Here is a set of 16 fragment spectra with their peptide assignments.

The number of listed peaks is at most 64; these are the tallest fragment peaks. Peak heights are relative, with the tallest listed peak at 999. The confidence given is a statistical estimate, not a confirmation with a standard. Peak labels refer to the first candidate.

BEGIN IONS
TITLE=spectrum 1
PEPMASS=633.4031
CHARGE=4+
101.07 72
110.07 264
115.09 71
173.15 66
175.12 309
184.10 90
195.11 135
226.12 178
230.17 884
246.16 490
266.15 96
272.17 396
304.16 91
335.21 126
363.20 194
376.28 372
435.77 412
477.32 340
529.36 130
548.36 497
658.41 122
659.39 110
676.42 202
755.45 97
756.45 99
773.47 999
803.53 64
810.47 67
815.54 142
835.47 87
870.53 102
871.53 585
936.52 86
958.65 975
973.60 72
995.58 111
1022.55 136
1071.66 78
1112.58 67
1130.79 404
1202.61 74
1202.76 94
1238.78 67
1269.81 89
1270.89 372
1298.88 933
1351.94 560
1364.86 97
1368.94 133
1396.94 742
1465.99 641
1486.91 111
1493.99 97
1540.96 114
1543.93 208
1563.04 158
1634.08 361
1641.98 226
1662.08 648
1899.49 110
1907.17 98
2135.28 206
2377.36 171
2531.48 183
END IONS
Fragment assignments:
376.28 y1
477.32 y2
548.36 y3
676.42 y4
773.47 y5
870.53 y6
435.77 y6^2+
1130.79 b4
1298.88 b6
658.41 y4-18
659.39 y4-17
756.45 y5-17
1270.89 a6
266.15 internal PAP
363.20 internal PAPP
101.07 imm(Q)
230.17 tag ion
Likeliest peptide: [TMT6plex]-SVK[TMT6plex]K[TMT6plex]PAPPPAPPQATK[TMT6plex]
Assignment confidence: 99%
PTMs: a TMT 6/10/11-plex tag on the N-terminus, a TMT 6/10/11-plex tag on K3, a TMT 6/10/11-plex tag on K4 and a TMT 6/10/11-plex tag on K16 | Calculated mass: 2529.5818 Da | Precursor error: +0.6 ppm | Explained intensity: 38% | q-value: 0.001 | Species: Homo sapiens | Observed mass: 2529.583 Da

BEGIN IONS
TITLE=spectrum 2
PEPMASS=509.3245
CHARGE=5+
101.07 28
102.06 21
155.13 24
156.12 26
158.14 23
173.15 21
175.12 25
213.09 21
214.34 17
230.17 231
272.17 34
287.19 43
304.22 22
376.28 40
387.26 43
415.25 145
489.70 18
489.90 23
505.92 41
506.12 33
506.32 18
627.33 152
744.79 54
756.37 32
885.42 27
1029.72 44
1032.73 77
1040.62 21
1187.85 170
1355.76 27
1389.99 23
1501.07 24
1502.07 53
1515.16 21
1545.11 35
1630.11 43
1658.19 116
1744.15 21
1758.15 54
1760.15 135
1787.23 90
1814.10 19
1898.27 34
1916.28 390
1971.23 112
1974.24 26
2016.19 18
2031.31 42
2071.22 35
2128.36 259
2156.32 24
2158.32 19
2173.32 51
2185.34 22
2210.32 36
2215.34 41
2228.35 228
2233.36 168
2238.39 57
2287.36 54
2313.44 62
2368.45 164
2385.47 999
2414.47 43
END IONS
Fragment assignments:
376.28 y1
1187.85 y4
1545.11 y5
1658.19 y6
1787.23 y7
1916.28 y8
2031.31 y9
2128.36 y10
287.19 b1
415.25 b2
627.33 b4
756.37 b5
885.42 b6
1355.76 b8
1898.27 y8-18
2238.39 y11-18
387.26 a2
505.92 precursor-17^5+
101.07 imm(Q)
102.06 imm(E)
230.17 tag ion
506.12 precursor-17^5+ isotope
506.32 precursor-17^5+ 2nd isotope
Likeliest peptide: [TMT6plex]-GQPDEELK[TMT6plex]PK[TMT6plex]K[TMT6plex]K[TMT6plex]
Assignment confidence: 99%
PTMs: a TMT 6/10/11-plex tag on the N-terminus, a TMT 6/10/11-plex tag on K8, a TMT 6/10/11-plex tag on K10, a TMT 6/10/11-plex tag on K11 and a TMT 6/10/11-plex tag on K12 | Calculated mass: 2541.5868 Da | Precursor error: -0.3 ppm | Explained intensity: 41% | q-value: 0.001 | Species: Homo sapiens | Observed mass: 2541.586 Da

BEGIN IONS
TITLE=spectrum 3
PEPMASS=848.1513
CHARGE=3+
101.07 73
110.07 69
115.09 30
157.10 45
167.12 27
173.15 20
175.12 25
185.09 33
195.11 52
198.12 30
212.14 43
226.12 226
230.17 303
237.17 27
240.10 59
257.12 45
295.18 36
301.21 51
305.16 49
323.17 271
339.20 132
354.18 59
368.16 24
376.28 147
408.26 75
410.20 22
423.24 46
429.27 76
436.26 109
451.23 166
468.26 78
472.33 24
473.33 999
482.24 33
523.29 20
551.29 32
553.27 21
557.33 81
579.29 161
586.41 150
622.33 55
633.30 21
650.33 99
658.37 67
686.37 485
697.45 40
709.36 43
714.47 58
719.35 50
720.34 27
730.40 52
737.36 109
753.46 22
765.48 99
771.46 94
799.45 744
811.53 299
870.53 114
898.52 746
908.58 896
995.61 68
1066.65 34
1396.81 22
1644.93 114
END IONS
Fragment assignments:
376.28 y1
473.33 y2
237.17 y2^2+
586.41 y3
714.47 y4
811.53 y5
908.58 y6
995.61 y7
1066.65 y8
1644.93 y13
301.21 b1
429.27 b2
557.33 b3
686.37 b4
799.45 b5
898.52 b6
697.45 y4-17
658.37 a4
771.46 a5
870.53 a6
157.10 internal SP-28
167.12 internal PP-28
185.09 internal SP
195.11 internal PP
198.12 internal PQ-28
226.12 internal PQ
257.12 internal QQ
323.17 internal PPQ
354.18 internal PQQ
410.20 internal SPPQ
436.26 internal PPQL
451.23 internal PPQQ
482.24 internal PQQQ
553.27 internal PQQQA
579.29 internal PPQQQ
650.33 internal PPQQQA
101.07 imm(Q)
230.17 tag ion
Likeliest peptide: [TMT6plex]-AQQELVPPQQQASPPQLPK[TMT6plex]
Assignment confidence: 99%
PTMs: a TMT 6/10/11-plex tag on the N-terminus and a TMT 6/10/11-plex tag on K19 | Calculated mass: 2541.4321 Da | Precursor error: +0.0 ppm | Explained intensity: 85% | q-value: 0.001 | Species: Homo sapiens | Observed mass: 2541.432 Da

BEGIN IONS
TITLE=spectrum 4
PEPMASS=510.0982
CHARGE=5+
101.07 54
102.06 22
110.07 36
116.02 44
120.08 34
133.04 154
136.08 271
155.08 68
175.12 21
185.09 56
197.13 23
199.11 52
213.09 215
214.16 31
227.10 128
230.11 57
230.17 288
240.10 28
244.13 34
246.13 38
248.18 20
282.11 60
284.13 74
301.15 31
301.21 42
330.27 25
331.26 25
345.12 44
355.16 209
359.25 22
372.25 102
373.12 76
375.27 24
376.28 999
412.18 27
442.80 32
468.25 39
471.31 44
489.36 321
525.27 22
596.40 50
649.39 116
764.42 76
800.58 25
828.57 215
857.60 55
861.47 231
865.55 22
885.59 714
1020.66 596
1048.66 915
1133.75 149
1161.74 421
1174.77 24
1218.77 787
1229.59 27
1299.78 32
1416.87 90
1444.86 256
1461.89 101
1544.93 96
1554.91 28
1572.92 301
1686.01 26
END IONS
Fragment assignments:
376.28 y1
489.36 y2
649.39 y3
764.42 y4
861.47 y5
301.21 b1
372.25 b2
471.31 b3
828.57 b4
885.59 b5
1048.66 b6
1161.74 b7
1218.77 b8
1444.86 b10
1572.92 b11
1686.01 b12
359.25 y1-17
1554.91 b11-18
800.58 a4
857.60 a5
1020.66 a6
1133.75 a7
1416.87 a10
1544.93 a11
155.08 internal GP
185.09 internal PD-28
199.11 internal PE-28
213.09 internal PD
227.10 internal PE
284.13 internal GPE
355.16 internal PEQ
373.12 internal PDC[Carbamidomethyl]
412.18 internal GPEQ
468.25 internal PEQL
101.07 imm(Q)
102.06 imm(E)
133.04 imm(C(cam))
136.08 imm(Y)
230.17 tag ion
Likeliest peptide: [TMT6plex]-AAVK[TMT6plex]GYLGPEQLPDC[Carbamidomethyl]LK[TMT6plex]
Assignment confidence: 99%
PTMs: a TMT 6/10/11-plex tag on the N-terminus, a TMT 6/10/11-plex tag on K4, carbamidomethylation on C15 and a TMT 6/10/11-plex tag on K17 | Calculated mass: 2545.4547 Da | Precursor error: -0.0 ppm | Explained intensity: 90% | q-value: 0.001 | Species: Homo sapiens | Observed mass: 2545.455 Da

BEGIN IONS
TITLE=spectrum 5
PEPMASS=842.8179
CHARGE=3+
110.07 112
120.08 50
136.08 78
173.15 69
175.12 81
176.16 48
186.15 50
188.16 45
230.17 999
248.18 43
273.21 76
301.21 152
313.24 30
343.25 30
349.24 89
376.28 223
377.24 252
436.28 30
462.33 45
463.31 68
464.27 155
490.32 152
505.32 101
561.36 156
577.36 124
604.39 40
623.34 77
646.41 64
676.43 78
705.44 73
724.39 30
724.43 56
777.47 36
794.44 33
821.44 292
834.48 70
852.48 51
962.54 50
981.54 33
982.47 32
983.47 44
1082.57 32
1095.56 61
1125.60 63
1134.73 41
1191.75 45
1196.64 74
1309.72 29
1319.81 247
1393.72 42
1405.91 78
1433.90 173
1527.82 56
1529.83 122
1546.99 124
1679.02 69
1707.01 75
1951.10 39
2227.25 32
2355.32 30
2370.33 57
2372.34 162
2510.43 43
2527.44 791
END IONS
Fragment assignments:
376.28 y1
463.31 y2
623.34 y3
724.39 y4
821.44 y5
301.21 b1
464.27 b2
577.36 b3
676.43 b4
777.47 b5
1134.73 b6
1191.75 b7
1319.81 b8
273.21 a1
436.28 a2
136.08 imm(Y)
230.17 tag ion
Likeliest peptide: [TMT6plex]-AYIVTK[TMT6plex]GQLLC[Carbamidomethyl]PTC[Carbamidomethyl]SK[TMT6plex]
Assignment confidence: 99%
PTMs: a TMT 6/10/11-plex tag on the N-terminus, a TMT 6/10/11-plex tag on K6, carbamidomethylation on C11, carbamidomethylation on C14 and a TMT 6/10/11-plex tag on K16 | Calculated mass: 2525.4318 Da | Precursor error: +0.0 ppm | Explained intensity: 40% | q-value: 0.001 | Species: Homo sapiens | Observed mass: 2525.432 Da

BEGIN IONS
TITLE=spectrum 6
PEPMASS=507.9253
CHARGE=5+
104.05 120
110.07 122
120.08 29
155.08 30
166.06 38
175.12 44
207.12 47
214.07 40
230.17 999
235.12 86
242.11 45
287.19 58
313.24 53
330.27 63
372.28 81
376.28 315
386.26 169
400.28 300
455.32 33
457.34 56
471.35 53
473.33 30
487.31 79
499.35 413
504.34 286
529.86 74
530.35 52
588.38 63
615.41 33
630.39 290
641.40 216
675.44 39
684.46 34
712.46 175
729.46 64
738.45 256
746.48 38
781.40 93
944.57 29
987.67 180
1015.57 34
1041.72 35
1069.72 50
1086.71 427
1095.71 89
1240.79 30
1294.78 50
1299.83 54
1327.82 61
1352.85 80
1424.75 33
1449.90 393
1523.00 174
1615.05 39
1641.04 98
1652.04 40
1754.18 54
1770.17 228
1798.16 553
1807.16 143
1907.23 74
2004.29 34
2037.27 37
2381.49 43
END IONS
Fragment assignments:
376.28 y1
504.34 y2
641.40 y3
738.45 y4
1095.71 y5
1352.85 y8
1449.90 y9
1807.16 y10
2037.27 y12
287.19 b1
400.28 b2
499.35 b3
630.39 b4
729.46 b5
1086.71 b6
1240.79 b8
1327.82 b9
1798.16 b11
487.31 y2-17
372.28 a2
471.35 a3
1299.83 a9
1770.17 a11
155.08 internal PG
207.12 internal PH-28
235.12 internal PH
242.11 internal PGS
455.32 internal K[TMT6plex]P
457.34 internal VK[TMT6plex]
588.38 internal MVK[TMT6plex]
615.41 internal GSIK[TMT6plex]
712.46 internal PGSIK[TMT6plex]
104.05 imm(M)
110.07 imm(H)
230.17 tag ion
Likeliest peptide: [TMT6plex]-GLVMVK[TMT6plex]PGSIK[TMT6plex]PHQK[TMT6plex]
Assignment confidence: 99%
PTMs: a TMT 6/10/11-plex tag on the N-terminus, a TMT 6/10/11-plex tag on K6, a TMT 6/10/11-plex tag on K11 and a TMT 6/10/11-plex tag on K15 | Calculated mass: 2534.5906 Da | Precursor error: -0.2 ppm | Explained intensity: 78% | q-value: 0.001 | Species: Homo sapiens | Observed mass: 2534.590 Da

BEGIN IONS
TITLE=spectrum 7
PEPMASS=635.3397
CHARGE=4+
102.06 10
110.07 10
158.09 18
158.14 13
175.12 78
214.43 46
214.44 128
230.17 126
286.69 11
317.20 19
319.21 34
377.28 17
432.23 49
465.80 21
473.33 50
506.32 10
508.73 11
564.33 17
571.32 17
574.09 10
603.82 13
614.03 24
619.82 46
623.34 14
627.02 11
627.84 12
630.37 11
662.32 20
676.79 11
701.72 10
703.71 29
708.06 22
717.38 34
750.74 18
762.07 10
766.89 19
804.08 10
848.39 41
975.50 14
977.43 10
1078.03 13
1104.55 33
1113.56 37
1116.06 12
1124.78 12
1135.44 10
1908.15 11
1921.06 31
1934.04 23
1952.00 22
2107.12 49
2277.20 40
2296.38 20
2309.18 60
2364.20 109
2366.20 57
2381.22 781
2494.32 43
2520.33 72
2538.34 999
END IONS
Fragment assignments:
175.12 y1
662.32 y6
848.39 y8
977.43 y9
1921.06 y13
2107.12 y15
317.20 b1
432.23 b2
564.33 b9^3+
1934.04 b12
2277.20 b15
158.09 y1-17
2538.34 precursor
102.06 imm(E)
230.17 tag ion
Likeliest peptide: [TMT6plex]-SDGEQK[TMT6plex]TK[TMT6plex]EGEGSQQSR
Assignment confidence: 90%
PTMs: a TMT 6/10/11-plex tag on the N-terminus, a TMT 6/10/11-plex tag on K6 and a TMT 6/10/11-plex tag on K8 | Calculated mass: 2537.3290 Da | Precursor error: +0.3 ppm | Explained intensity: 44% | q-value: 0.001 | Species: Homo sapiens | Observed mass: 2537.330 Da

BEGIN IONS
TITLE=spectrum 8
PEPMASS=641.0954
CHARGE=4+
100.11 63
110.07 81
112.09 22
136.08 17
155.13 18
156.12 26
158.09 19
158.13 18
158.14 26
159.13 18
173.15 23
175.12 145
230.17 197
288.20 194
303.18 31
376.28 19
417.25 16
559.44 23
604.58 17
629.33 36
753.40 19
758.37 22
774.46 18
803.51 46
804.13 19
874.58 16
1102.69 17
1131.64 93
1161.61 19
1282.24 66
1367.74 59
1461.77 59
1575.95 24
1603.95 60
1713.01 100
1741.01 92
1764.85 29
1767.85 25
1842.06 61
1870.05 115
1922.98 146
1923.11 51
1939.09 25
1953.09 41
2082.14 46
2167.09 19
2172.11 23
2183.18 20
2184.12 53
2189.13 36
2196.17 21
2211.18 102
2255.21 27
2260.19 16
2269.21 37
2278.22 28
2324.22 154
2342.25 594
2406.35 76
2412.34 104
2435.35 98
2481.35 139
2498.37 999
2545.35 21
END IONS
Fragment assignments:
175.12 y1
288.20 y2
417.25 y3
803.51 b3
1131.64 b6
158.09 y1-17
629.33 y5-64
758.37 y6-64
559.44 a1
110.07 imm(H)
112.09 imm(R-17)
230.17 tag ion
Likeliest peptide: [TMT6plex]-K[TMT6plex]SEVNDK[TMT6plex]NHEM[Oxidation]EEIR
Assignment confidence: 90%
PTMs: a TMT 6/10/11-plex tag on the N-terminus, a TMT 6/10/11-plex tag on K1, a TMT 6/10/11-plex tag on K7 and oxidation on M11 | Calculated mass: 2560.3524 Da | Precursor error: +0.0 ppm | Explained intensity: 18% | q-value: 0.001 | Species: Homo sapiens | Observed mass: 2560.352 Da

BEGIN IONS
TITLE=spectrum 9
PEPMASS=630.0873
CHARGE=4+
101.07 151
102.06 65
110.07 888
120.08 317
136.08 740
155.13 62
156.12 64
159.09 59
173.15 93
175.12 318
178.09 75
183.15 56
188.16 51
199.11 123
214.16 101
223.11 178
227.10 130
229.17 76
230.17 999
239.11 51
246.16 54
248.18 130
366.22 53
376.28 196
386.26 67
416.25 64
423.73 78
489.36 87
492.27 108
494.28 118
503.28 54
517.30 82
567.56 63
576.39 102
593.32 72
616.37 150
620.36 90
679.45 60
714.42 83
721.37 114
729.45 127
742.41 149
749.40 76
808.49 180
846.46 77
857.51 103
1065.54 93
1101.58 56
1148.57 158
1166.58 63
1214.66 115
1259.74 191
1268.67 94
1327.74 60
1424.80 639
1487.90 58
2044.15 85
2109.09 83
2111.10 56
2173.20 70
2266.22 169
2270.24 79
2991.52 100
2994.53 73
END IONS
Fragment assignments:
376.28 y1
489.36 y2
576.39 y3
416.25 b1
517.30 b2
742.41 b5
1065.54 b8
1166.58 b9
1148.57 b9-18
714.42 a5
102.06 imm(E)
110.07 imm(H)
120.08 imm(F)
136.08 imm(Y)
159.09 imm(W)
230.17 tag ion
Likeliest peptide: [TMT6plex]-WTPGAHGETFLHTNYSLK[TMT6plex]
Assignment confidence: 90%
PTMs: a TMT 6/10/11-plex tag on the N-terminus and a TMT 6/10/11-plex tag on K18 | Calculated mass: 2516.3218 Da | Precursor error: -0.7 ppm | Explained intensity: 44% | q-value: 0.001 | Species: Homo sapiens | Observed mass: 2516.320 Da

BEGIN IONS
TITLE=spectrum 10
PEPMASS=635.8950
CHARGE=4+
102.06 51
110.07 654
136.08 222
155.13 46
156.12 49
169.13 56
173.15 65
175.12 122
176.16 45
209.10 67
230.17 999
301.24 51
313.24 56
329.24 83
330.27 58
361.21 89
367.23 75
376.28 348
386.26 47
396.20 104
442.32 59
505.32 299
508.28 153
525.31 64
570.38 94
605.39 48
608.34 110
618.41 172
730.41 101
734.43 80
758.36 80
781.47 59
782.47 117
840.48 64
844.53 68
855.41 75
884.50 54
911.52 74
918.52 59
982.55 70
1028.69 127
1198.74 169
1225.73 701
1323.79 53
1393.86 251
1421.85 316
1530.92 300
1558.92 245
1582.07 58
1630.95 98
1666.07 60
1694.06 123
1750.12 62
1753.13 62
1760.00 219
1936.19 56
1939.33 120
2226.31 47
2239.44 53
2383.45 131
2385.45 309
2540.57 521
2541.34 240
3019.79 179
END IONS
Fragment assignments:
376.28 y1
605.39 y3
734.43 y4
844.53 b3
1694.06 b8
1936.19 b10
1666.07 a8
2540.57 precursor
102.06 imm(E)
110.07 imm(H)
230.17 tag ion
Likeliest peptide: [TMT6plex]-K[TMT6plex]QEILEK[TMT6plex]HIETQK[TMT6plex]
Assignment confidence: 90%
PTMs: a TMT 6/10/11-plex tag on the N-terminus, a TMT 6/10/11-plex tag on K1, a TMT 6/10/11-plex tag on K7 and a TMT 6/10/11-plex tag on K13 | Calculated mass: 2539.5509 Da | Precursor error: -0.0 ppm | Explained intensity: 31% | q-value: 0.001 | Species: Homo sapiens | Observed mass: 2539.551 Da

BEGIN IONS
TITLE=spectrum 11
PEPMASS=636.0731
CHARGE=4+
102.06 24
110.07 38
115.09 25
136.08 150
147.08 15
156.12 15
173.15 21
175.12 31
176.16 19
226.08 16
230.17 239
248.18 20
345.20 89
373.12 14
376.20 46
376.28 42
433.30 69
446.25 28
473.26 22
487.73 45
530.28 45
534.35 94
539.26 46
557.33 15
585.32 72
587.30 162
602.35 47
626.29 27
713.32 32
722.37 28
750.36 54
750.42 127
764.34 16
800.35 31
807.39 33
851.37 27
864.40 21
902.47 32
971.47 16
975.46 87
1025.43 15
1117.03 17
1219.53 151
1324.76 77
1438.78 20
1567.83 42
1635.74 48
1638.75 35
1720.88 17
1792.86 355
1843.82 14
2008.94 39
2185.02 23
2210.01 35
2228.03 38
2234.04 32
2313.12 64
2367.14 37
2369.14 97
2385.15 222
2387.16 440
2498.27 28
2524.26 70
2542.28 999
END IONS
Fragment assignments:
376.28 y1
433.30 y2
534.35 y3
750.42 y5
1438.78 y9
1567.83 y10
446.25 b2
602.35 b3
487.73 b6^2+
585.32 b3-17
102.06 imm(E)
230.17 tag ion
Likeliest peptide: [TMT6plex]-SERPC[Carbamidomethyl]DEDK[TMT6plex]TDSETGK[TMT6plex]
Assignment confidence: 90%
PTMs: a TMT 6/10/11-plex tag on the N-terminus, carbamidomethylation on C5, a TMT 6/10/11-plex tag on K9 and a TMT 6/10/11-plex tag on K16 | Calculated mass: 2540.2633 Da | Precursor error: -0.0 ppm | Explained intensity: 17% | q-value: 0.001 | Species: Homo sapiens | Observed mass: 2540.263 Da

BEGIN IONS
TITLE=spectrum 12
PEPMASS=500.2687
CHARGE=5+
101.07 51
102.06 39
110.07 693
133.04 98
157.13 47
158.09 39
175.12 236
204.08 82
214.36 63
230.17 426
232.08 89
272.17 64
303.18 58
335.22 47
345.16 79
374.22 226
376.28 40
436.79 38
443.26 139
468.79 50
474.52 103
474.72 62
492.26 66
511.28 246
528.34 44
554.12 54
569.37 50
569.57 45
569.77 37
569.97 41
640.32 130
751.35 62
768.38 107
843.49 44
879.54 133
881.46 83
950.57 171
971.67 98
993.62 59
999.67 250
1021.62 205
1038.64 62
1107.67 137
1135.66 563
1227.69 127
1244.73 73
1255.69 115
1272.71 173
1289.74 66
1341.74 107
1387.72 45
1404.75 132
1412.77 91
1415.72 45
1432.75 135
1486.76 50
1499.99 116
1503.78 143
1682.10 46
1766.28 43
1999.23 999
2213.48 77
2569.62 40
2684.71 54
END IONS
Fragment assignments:
175.12 y1
303.18 y2
374.22 y3
511.28 y4
640.32 y5
768.38 y6
881.46 y7
879.54 b3
950.57 b4
1021.62 b5
1135.66 b6
1272.71 b7
1432.75 b8
1503.78 b9
158.09 y1-17
751.35 y6-17
1255.69 b7-17
1415.72 b8-17
1486.76 b9-17
993.62 a5
1107.67 a6
1244.73 a7
1404.75 a8
204.08 internal C[Carbamidomethyl]A-28
232.08 internal C[Carbamidomethyl]A
345.16 internal C[Carbamidomethyl]AL
101.07 imm(Q)
102.06 imm(E)
110.07 imm(H)
133.04 imm(C(cam))
230.17 tag ion
Likeliest peptide: [TMT6plex]-YK[TMT6plex]EAANHC[Carbamidomethyl]ALLQEHAQR
Assignment confidence: 99%
PTMs: a TMT 6/10/11-plex tag on the N-terminus, a TMT 6/10/11-plex tag on K2 and carbamidomethylation on C8 | Calculated mass: 2496.3062 Da | Precursor error: +0.4 ppm | Explained intensity: 60% | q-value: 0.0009 | Species: Homo sapiens | Observed mass: 2496.307 Da

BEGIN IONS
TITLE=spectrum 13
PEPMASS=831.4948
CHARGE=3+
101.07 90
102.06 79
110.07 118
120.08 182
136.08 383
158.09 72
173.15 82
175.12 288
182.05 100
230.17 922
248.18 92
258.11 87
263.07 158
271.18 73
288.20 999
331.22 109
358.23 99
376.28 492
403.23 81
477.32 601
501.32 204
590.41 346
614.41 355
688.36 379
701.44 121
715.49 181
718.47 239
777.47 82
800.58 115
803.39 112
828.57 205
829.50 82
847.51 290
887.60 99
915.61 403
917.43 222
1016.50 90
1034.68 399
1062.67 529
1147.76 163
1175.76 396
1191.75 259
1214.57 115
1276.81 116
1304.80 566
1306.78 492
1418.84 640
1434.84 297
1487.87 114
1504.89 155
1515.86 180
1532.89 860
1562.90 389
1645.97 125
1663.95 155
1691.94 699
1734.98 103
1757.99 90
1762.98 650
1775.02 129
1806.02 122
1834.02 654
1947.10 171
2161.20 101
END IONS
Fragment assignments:
376.28 y1
477.32 y2
590.41 y3
718.47 y4
847.51 y5
358.23 b1
715.49 b2
828.57 b3
915.61 b4
1062.67 b5
1175.76 b6
1304.80 b7
1418.84 b8
1532.89 b9
1645.97 b10
1775.02 b11
701.44 y4-17
829.50 y5-18
1515.86 b9-17
1757.99 b11-17
800.58 a3
1034.68 a5
1147.76 a6
1276.81 a7
1504.89 a9
101.07 imm(Q)
102.06 imm(E)
120.08 imm(F)
230.17 tag ion
Likeliest peptide: [TMT6plex]-QK[TMT6plex]ISFLENNLEQLTK[TMT6plex]
Assignment confidence: 99%
PTMs: a TMT 6/10/11-plex tag on the N-terminus, a TMT 6/10/11-plex tag on K2 and a TMT 6/10/11-plex tag on K15 | Calculated mass: 2491.4619 Da | Precursor error: +0.3 ppm | Explained intensity: 51% | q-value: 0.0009 | Observed mass: 2491.463 Da

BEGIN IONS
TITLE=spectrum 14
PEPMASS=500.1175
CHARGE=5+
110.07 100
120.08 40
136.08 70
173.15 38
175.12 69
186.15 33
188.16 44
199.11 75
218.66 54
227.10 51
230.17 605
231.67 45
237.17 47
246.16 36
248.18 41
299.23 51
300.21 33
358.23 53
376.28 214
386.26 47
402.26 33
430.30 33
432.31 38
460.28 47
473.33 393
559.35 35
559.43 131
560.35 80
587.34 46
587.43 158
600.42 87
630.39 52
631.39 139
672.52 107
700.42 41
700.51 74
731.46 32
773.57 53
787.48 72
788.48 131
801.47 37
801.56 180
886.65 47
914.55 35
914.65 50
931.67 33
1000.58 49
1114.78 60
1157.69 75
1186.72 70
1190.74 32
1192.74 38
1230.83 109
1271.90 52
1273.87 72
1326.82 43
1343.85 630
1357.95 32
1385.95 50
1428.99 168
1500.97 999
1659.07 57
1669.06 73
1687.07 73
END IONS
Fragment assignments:
376.28 y1
473.33 y2
237.17 y2^2+
587.43 b1
700.51 b2
801.56 b3
914.65 b4
1271.90 b5
1385.95 b6
1500.97 b7
559.43 a1
672.52 a2
773.57 a3
886.65 a4
1357.95 a6
587.34 internal K[TMT6plex]ND
700.42 internal IK[TMT6plex]ND
230.17 tag ion
Likeliest peptide: [TMT6plex]-K[TMT6plex]ITIK[TMT6plex]NDPSLPEPK[TMT6plex]
Assignment confidence: 99%
PTMs: a TMT 6/10/11-plex tag on the N-terminus, a TMT 6/10/11-plex tag on K1, a TMT 6/10/11-plex tag on K5 and a TMT 6/10/11-plex tag on K14 | Calculated mass: 2495.5498 Da | Precursor error: +0.5 ppm | Explained intensity: 50% | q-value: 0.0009 | Species: Homo sapiens | Observed mass: 2495.551 Da

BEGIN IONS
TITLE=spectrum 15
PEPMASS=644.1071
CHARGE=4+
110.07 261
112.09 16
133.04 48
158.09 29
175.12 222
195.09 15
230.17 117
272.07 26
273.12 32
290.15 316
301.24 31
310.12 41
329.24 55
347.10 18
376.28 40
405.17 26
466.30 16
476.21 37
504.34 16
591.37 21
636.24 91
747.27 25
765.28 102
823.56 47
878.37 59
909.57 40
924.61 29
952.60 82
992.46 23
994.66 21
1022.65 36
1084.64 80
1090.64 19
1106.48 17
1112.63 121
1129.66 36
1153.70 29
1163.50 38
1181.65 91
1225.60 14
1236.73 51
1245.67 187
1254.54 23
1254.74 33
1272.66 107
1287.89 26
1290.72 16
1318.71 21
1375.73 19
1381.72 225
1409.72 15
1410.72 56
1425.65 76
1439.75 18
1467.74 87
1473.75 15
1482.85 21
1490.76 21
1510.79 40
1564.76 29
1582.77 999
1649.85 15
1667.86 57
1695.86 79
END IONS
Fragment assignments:
376.28 y1
504.34 y2
591.37 y3
909.57 b4
1022.65 b5
1153.70 b6
1254.74 b7
1482.85 b9
1236.73 b7-18
994.66 a5
110.07 imm(H)
230.17 tag ion
Likeliest peptide: [TMT6plex]-AK[TMT6plex]HNLMTVEQNNGSSQK[TMT6plex]
Assignment confidence: 90%
PTMs: a TMT 6/10/11-plex tag on the N-terminus, a TMT 6/10/11-plex tag on K2 and a TMT 6/10/11-plex tag on K17 | Calculated mass: 2572.4000 Da | Precursor error: -0.3 ppm | Explained intensity: 15% | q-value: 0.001 | Species: Homo sapiens | Observed mass: 2572.399 Da

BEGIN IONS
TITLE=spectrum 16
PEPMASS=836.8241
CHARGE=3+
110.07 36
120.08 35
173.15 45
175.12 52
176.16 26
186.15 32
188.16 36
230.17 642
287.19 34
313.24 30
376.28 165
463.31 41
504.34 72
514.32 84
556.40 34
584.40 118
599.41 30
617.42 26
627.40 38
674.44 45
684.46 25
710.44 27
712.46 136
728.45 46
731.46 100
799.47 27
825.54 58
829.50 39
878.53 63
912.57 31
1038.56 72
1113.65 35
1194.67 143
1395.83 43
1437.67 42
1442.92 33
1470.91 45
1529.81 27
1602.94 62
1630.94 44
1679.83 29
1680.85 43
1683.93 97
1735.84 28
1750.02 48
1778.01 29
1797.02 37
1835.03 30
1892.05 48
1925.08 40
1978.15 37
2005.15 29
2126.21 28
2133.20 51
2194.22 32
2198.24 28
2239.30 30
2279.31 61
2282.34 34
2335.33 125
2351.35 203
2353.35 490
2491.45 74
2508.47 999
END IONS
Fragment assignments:
376.28 y1
504.34 y2
617.42 y3
674.44 y4
731.46 y5
878.53 y6
1038.56 y7
1395.83 y8
1683.93 y11
1797.02 y12
1925.08 y13
2282.34 y14
584.40 b3
712.46 b4
825.54 b5
912.57 b6
1113.65 b8
1470.91 b9
1630.94 b10
1778.01 b11
1835.03 b12
1892.05 b13
2005.15 b14
2133.20 b15
599.41 y3-18
556.40 a3
684.46 a4
1442.92 a9
1602.94 a10
1750.02 a11
2508.47 precursor
120.08 imm(F)
230.17 tag ion
Likeliest peptide: [Acetyl]-ALK[TMT6plex]QISSNK[TMT6plex]C[Carbamidomethyl]FGGLQK[TMT6plex]
Assignment confidence: 99%
PTMs: acetylation on the N-terminus, a TMT 6/10/11-plex tag on K3, a TMT 6/10/11-plex tag on K9, carbamidomethylation on C10 and a TMT 6/10/11-plex tag on K16 | Calculated mass: 2507.4502 Da | Precursor error: +0.1 ppm | Explained intensity: 62% | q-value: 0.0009 | Species: Homo sapiens | Observed mass: 2507.450 Da

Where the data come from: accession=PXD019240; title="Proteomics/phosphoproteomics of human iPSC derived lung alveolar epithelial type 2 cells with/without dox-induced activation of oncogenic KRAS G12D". Source species: Homo sapiens. The protein sample was treated with trypsin for digestion. Acquisition was done on Q Exactive HF-X. Fragment peaks have been charge-reduced to 1+ wherever their charge could be determined.